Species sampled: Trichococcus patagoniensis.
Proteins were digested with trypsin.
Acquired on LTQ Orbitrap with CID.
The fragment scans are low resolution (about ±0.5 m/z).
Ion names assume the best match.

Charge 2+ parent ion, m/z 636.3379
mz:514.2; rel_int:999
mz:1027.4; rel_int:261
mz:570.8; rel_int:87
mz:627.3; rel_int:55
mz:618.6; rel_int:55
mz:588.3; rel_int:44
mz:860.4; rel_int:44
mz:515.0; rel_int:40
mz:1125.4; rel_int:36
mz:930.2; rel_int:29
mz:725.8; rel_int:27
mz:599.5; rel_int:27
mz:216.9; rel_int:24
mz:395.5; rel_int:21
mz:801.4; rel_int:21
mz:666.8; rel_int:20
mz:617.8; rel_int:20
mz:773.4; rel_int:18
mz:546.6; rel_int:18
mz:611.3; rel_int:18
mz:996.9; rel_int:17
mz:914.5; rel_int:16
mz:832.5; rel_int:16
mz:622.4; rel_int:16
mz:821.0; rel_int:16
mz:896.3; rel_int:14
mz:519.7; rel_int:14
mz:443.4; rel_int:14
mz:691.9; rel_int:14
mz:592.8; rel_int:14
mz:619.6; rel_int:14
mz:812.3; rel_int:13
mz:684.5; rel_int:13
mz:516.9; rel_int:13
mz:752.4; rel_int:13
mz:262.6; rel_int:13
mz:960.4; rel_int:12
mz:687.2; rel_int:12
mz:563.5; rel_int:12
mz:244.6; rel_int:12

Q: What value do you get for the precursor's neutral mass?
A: 1270.661 Da, from (m/z − 1.00728) × 2.

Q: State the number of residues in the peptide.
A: It has 11 residues.

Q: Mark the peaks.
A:
588.3	y5
801.4	y7
930.2	y8
1027.4	y9
514.2	y9++
570.8	y10++
1125.4	b10
216.9	a2
627.3	prec-H2O++

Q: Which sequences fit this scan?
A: {"MLPENVQAEIK": "very high"}

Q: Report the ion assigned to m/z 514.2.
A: At m/z 514.2 the ion is y9++, which denotes the last 9 residues (PENVQAEIK), charge 2+.